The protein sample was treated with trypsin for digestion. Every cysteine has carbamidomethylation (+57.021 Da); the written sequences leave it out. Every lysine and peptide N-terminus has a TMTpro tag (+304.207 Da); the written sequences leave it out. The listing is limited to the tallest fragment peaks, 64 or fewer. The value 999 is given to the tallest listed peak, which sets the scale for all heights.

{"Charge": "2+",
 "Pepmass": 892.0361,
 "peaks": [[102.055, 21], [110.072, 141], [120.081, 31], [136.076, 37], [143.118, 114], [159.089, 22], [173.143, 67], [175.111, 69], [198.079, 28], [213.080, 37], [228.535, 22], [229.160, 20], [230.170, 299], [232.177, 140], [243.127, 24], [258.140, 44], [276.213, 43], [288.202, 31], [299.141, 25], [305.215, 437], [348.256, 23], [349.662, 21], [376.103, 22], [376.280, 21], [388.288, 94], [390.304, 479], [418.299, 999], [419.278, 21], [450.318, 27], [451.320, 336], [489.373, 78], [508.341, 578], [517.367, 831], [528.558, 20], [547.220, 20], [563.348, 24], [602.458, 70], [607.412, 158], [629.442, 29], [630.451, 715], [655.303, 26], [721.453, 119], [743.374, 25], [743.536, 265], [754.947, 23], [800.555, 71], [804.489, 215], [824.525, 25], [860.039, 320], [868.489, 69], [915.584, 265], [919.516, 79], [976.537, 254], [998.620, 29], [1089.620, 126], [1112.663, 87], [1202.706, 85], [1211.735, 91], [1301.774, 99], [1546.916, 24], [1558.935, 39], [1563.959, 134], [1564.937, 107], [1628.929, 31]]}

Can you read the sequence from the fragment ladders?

The 2+ precursor at m/z 892.0361 corresponds to a neutral mass of 1782.058 Da.

Stepping through the y ions from the C-terminus, beginning from water plus a proton (19.018):
y1 451.320: +432.302 = K(+304.21)
y2 508.341: +57.021 = G
y3 607.412: +99.071 = V
y4 721.453: +114.041 = N
y5 868.489: +147.036 = M(+15.99)
The last y ion falls 914.58 short of MH+, which corresponds to a stretch of undetermined residues

The b ladder begins at 1.007 (a proton) and is read from the N-terminus:
b1 418.299: +417.292 = L/I with the terminal +304.21
b2 517.367: +99.068 = V
b3 630.451: +113.084 = L/I
b4 743.536: +113.085 = L/I
b5 800.555: +57.019 = G
b6 915.584: +115.029 = D

The spectrum is assigned to IVLLGDM(ox)NVGK, calculated mass 1782.057 Da. The masses do not tell L from I, so that choice is not read from the ladders.

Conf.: very high
Fragment ions:
451.320: y1
508.341: y2
607.412: y3
721.453: y4
868.489: y5
418.299: b1
517.367: b2
630.451: b3
743.536: b4
800.555: b5
915.584: b6
804.489: y5-CH4SO
919.516: y6-CH4SO
976.537: y7-CH4SO
1089.620: y8-CH4SO
1202.706: y9-CH4SO
1301.774: y10-CH4SO
998.620: b7-CH4SO
1112.663: b8-CH4SO
1211.735: b9-CH4SO
390.304: a1
489.373: a2
602.458: a3
860.039: precursor-CH4SO++
305.215: cleaved tag